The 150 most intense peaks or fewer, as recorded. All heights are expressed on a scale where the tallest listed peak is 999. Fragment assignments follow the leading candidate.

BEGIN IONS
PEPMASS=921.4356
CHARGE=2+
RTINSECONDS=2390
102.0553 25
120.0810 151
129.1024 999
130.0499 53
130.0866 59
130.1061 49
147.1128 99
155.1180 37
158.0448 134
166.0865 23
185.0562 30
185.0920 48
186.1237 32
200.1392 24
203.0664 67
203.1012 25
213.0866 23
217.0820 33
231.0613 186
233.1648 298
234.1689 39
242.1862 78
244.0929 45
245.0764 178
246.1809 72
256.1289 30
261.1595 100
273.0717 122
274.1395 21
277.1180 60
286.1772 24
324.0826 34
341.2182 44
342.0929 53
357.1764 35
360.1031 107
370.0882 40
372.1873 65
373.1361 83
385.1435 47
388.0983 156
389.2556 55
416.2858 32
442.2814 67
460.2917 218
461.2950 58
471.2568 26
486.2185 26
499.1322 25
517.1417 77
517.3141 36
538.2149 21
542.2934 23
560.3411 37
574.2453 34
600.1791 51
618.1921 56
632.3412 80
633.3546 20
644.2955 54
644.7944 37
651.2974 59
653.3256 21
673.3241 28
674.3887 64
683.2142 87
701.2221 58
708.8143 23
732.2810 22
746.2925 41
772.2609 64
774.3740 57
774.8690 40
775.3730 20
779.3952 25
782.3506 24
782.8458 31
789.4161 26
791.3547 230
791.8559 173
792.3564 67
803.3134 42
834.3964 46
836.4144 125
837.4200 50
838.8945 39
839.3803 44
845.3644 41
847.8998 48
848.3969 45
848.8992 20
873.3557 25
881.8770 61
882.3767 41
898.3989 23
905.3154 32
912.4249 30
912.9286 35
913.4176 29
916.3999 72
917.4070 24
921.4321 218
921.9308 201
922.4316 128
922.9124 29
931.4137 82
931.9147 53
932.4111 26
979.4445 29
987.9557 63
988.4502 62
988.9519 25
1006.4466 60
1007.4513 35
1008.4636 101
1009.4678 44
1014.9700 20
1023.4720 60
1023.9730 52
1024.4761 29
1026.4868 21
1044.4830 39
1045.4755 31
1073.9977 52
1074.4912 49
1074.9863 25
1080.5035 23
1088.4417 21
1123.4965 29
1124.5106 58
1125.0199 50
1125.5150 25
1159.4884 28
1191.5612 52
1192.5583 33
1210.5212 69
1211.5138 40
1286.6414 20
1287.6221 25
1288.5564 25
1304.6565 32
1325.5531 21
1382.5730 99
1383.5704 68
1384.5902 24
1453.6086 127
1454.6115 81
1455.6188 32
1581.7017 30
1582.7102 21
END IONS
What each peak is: 166.0865 y1 +F, 538.2149 y5, 651.2974 y6 +I, 779.3952 y7 +K, 836.4144 y8 +G, 1008.4636 y10 +GD, 1123.4965 y11 +D, 1210.5212 y12 +S, 1325.5531 y13 +D, 1382.5730 y14 +G, 1453.6086 y15 +A, 1581.7017 y16 +K, 791.3547 y16²⁺, 847.8998 y17²⁺ +L, 261.1595 b2 +FL, 389.2556 b3 +K, 460.2917 b4 +A, 517.3141 b5 +G, 632.3412 b6 +D, 834.3964 b8 +SD, 1006.4466 b10 +GD, 1191.5612 b12 +GK, 1304.6565 b13 +I, 774.3740 b16²⁺ +GAD, 838.8945 b17²⁺ +E, 277.1180 y2-H2O, 782.3506 y16-H2O²⁺, 782.8458 y16-NH3²⁺, 839.3803 y17-NH3²⁺, 442.2814 b4-H2O, 1286.6414 b13-H2O, 1287.6221 b13-NH3, 233.1648 a2, 912.4249 precursor-H2O²⁺, 921.4321 precursor²⁺, 244.0929 int(AGD), 357.1764 int(IGAD), 372.1873 int(KAGD), 373.1361 int(GADE), 102.0553 immonium E, 120.0810 immonium F, 234.1689 a2 iso1, 461.2950 b4 iso1, 774.8690 b16²⁺ iso1, 775.3730 b16²⁺ iso2, 791.8559 y16²⁺ iso1, 792.3564 y16²⁺ iso2, 837.4200 y8 iso1, 848.3969 y17²⁺ iso1, 848.8992 y17²⁺ iso2, 912.9286 precursor-H2O²⁺ iso1, 921.9308 precursor²⁺ iso1, 922.4316 precursor²⁺ iso2, 1007.4513 b10 iso1, 1009.4678 y10 iso1, 1192.5583 b12 iso1, 1383.5704 y14 iso1, 1454.6115 y15 iso1, 1455.6188 y15 iso2, 1582.7102 y16 iso1
Peptide candidates:
1. FLKAGDSDGDGKIGADEF [99%]
Modifications: none
Precursor error: +4.7 ppm
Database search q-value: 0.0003
Protein: Parvalbumin (D2KQG1)
Residues: 86-103
Precursor neutral mass: 1840.857 Da
Order taken from the database: G9-D10, G14-D16

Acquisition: Organism(s): Siniperca chuatsi. The sample: material: fermented fish (Chouguiyu); treatment: spontaneous fermentation; time: 8 days fermentation; extract: peptide extract (0.01 M HCl, ethanol deproteinised). A protease was not used on the sample before the peptides were measured. Instrument and fragmentation method: Q Exactive HF, HCD.